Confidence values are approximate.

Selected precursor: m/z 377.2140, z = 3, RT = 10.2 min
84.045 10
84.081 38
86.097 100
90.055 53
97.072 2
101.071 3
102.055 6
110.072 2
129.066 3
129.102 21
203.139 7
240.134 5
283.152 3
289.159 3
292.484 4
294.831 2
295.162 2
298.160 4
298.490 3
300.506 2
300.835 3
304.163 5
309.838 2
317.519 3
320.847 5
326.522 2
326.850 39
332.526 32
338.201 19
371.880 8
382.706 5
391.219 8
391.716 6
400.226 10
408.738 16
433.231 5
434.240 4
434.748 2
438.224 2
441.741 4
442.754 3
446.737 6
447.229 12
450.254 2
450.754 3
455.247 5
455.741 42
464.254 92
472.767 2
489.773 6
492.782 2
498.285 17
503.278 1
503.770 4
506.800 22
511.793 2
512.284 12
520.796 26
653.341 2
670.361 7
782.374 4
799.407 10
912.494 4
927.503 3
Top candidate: KEKRQEQIA
Reliability: 0.80
Other possibilities: none
Peak labels: 86.097 imm L/I, 464.254 b7^2, 90.055 y1, 455.741 b7-NH3^2, 84.081 imm K-NH3, 520.796 b8^2, 512.284 b8-NH3^2, 84.045 imm E-H2O, 400.226 b6^2, 391.219 b6-H2O^2, 203.139 y2, 102.055 imm E, 391.716 b6-NH3^2, 455.247 b7-H2O^2, 240.134 b2-H2O, 101.071 imm Q, 927.503 b7, 511.793 b8-H2O^2

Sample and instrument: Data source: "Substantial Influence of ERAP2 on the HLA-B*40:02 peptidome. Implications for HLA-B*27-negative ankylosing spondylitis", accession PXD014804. In terms of species, the sample is from Homo sapiens. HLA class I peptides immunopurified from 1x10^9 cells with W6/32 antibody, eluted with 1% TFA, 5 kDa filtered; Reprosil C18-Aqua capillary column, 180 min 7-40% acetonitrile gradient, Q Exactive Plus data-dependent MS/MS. Recorded for this sample: strain: HMy2.C1R transfected with HLA-B*40:02; material: B lymphoblastoid cells; extract: HLA class I-bound peptides (W6/32 immunoaffinity, acid elution). These peptides were analyzed without prior protease digestion. Peptides were fragmented with HCD.